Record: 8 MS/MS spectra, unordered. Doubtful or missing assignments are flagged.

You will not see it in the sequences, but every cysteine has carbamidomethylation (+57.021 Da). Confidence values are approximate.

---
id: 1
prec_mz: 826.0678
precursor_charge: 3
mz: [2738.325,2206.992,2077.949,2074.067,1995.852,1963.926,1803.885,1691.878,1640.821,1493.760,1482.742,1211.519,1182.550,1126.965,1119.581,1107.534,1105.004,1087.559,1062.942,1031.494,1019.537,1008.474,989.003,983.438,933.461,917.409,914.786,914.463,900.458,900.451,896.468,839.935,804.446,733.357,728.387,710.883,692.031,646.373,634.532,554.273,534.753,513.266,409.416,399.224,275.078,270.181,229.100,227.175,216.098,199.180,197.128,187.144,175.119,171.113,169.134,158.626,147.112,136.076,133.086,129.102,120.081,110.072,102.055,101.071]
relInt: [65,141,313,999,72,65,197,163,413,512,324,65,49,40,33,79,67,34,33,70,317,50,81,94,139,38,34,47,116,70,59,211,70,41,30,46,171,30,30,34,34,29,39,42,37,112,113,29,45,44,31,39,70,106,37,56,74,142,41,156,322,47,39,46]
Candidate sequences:
1) LGVENCYFPMFVSQSALEKEK, 0.99
Monoisotopic mass: 2475.1814 Da
Precursor error: +0.1 ppm
Explained intensity: 49%
Organism: Homo sapiens
Observed mass: 2475.182 Da
Annotated peaks:
- 147.112: y1
- 646.373: y5
- 804.446: y7
- 1019.537: y9
- 1493.760: y13
- 1640.821: y14
- 1803.885: y15
- 1963.926: y16
- 2077.949: y17
- 2206.992: y18
- 171.113: b2
- 270.181: b3
- 399.224: b4
- 513.266: b5
- 983.438: b8
- 1211.519: b10
- 129.102: y1-H2O
- 216.098: internal SQ
- 229.100: internal PM
- 275.078: internal NC
- 101.071: imm. Q
- 102.055: imm. E
- 120.081: imm. F
- 136.076: imm. Y

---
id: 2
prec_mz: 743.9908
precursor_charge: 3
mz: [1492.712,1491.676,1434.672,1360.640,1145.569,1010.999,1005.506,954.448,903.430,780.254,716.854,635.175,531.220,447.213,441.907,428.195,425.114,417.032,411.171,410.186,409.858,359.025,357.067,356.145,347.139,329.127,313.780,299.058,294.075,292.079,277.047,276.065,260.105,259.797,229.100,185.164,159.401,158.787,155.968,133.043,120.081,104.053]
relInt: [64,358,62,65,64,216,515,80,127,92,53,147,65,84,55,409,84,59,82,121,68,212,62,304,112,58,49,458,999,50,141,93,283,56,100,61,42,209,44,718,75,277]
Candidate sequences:
1) QMSVPGIFNPHEIPEEMCD, 0.90
Monoisotopic mass: 2228.9541 Da
Precursor error: -1.6 ppm
Explained intensity: 51%
Organism: Homo sapiens
Observed mass: 2228.951 Da
Annotated peaks:
- 294.075: y2
- 425.114: y3
- 780.254: y6
- 260.105: b2
- 347.139: b3
- 903.430: b16²⁺
- 276.065: y2-H2O
- 329.127: b3-H2O
- 428.195: b4-H2O
- 716.854: b13-H2O²⁺
- 356.145: internal PEE
- 104.053: imm. M
- 120.081: imm. F
- 133.043: imm. C(cam)

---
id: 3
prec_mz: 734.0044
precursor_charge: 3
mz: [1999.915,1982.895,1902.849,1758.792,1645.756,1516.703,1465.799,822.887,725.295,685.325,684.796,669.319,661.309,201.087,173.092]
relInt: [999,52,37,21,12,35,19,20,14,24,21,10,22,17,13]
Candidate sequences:
1) AEPGSNGAGGQARPDGTPSSGSSR, 0.60
2) something unlisted, 0.40
Observed mass: 2198.991 Da
Annotated peaks:
- 1516.703: y16
- 822.887: y18²⁺
- 1758.792: y19
- 1902.849: y21
- 1999.915: y22
- 201.087: b2
- 1982.895: y22-NH3
- 173.092: a2

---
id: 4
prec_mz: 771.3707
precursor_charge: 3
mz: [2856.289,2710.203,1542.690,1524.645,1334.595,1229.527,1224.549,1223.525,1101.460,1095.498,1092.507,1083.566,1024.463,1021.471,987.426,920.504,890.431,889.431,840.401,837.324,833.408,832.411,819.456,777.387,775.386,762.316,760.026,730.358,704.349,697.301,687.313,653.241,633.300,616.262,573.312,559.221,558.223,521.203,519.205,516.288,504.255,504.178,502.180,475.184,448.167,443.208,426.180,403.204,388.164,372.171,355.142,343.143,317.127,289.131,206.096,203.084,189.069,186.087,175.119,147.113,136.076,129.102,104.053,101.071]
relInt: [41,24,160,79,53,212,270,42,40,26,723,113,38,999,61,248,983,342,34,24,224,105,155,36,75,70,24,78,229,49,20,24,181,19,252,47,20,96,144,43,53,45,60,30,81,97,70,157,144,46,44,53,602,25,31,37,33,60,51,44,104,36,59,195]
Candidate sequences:
1) [Acetyl]-AAYREPPCNQYTGTTTALQK, 0.90
Monoisotopic mass: 2311.0903 Da
Precursor error: -0.0 ppm
Explained intensity: 18%
Organism: Homo sapiens
Observed mass: 2311.090 Da
Annotated peaks:
- 147.113: y1
- 819.456: y8
- 920.504: y9
- 1083.566: y10
- 840.401: y15²⁺
- 504.255: b4
- 633.300: b5
- 730.358: b6
- 987.426: b8
- 1101.460: b9
- 1229.527: b10
- 129.102: y1-H2O
- 616.262: b5-NH3
- 101.071: imm. Q
- 136.076: imm. Y

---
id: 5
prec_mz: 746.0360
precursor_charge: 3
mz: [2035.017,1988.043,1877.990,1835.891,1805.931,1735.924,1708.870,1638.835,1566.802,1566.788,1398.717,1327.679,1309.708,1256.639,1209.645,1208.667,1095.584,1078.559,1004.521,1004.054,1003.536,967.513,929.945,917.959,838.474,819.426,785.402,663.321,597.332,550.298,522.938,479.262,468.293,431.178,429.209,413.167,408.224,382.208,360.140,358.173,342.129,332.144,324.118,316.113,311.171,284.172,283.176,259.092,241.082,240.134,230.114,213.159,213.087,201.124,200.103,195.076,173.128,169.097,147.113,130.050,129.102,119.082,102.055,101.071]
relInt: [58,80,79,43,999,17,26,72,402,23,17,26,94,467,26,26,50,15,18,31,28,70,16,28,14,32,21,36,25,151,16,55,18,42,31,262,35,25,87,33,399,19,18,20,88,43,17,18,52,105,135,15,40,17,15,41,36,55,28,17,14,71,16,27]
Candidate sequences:
1) QAACIIQSHWRWHASQTR, 0.60
2) something unlisted, 0.40
Observed mass: 2235.086 Da
Annotated peaks:
- 1805.931: y14
- 200.103: b2
- 431.178: b4
- 785.402: b7
- 413.167: b4-H2O
- 101.071: a1

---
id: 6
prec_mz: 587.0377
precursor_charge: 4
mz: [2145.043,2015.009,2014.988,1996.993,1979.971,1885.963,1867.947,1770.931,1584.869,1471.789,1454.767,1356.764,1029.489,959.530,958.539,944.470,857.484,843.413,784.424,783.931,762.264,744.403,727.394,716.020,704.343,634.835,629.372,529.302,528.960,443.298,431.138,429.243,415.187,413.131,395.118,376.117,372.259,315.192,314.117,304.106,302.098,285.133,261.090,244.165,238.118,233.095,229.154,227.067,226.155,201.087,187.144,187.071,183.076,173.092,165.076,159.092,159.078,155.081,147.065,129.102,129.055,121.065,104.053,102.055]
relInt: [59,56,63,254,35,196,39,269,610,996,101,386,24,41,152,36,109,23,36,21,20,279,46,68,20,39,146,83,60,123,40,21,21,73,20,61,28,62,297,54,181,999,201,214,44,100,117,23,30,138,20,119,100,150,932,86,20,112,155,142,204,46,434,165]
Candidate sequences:
1) QLLM[Oxidation]ELGQNNDSEIEENKPK, 0.60
2) something unlisted, 0.40
Observed mass: 2344.122 Da
Annotated peaks:
- 244.165: y2
- 372.259: y3
- 857.484: y7
- 429.243: y7²⁺
- 744.403: b6
- 129.102: y1-H2O
- 226.155: y2-H2O
- 102.055: imm. E
- 104.053: imm. M

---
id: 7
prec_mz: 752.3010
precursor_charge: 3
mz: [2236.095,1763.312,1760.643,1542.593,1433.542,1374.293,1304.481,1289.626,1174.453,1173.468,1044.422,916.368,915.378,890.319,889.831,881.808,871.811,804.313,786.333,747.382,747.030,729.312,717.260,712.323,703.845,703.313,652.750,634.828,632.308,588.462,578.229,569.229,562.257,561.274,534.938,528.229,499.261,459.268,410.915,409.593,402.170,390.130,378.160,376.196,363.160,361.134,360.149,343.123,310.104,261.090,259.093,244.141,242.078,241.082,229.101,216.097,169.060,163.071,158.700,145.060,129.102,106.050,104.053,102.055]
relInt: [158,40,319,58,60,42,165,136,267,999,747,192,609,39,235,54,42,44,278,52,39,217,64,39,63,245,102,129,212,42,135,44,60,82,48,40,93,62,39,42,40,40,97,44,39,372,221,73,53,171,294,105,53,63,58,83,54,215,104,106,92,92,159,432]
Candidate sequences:
1) RSGPTDDGEEEMEEDTVTNGS, 0.99
Monoisotopic mass: 2253.8815 Da
Precursor error: -0.2 ppm
Explained intensity: 66%
Organism: Homo sapiens
Observed mass: 2253.881 Da
Annotated peaks:
- 106.050: y1
- 163.071: y2
- 378.160: y4
- 244.141: b2
- 499.261: b5
- 729.312: b7
- 786.333: b8
- 915.378: b9
- 1044.422: b10
- 1173.468: b11
- 652.750: b12²⁺
- 1433.542: b13
- 889.831: b16²⁺
- 145.060: y2-H2O
- 360.149: y4-H2O
- 361.134: y4-NH3
- 578.229: b11-H2O²⁺
- 1760.643: b16-H2O
- 216.097: internal TN
- 241.082: internal EE-H2O
- 259.093: internal EE
- 261.090: internal EM
- 390.130: internal EEM
- 102.055: imm. E
- 104.053: imm. M

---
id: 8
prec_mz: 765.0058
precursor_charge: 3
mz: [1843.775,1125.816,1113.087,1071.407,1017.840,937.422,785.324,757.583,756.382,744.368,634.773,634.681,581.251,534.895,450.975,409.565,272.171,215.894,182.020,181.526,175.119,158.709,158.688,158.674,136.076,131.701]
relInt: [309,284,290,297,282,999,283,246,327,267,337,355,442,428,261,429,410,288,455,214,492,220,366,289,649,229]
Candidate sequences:
1) YCAYNIGDQSAINELM[Oxidation]QMR, 0.40
2) YCAYNIGDQSAINELMQM[Oxidation]R, 0.15
3) something unlisted, 0.45
The peaks do not settle the modification site.
Observed mass: 2291.996 Da
Annotated peaks for the leading candidate:
- 175.119: y1
- 581.251: y4
- 937.422: y7
- 785.324: b6
- 136.076: imm. Y

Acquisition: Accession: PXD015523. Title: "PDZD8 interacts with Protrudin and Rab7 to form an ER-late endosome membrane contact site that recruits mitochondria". This sample is of Homo sapiens origin. Protein cleavage by trypsin. Spectra from Q Exactive Plus. These are deconvoluted peaks, so an ion of higher charge, the precursor included, can appear at its 1+ m/z.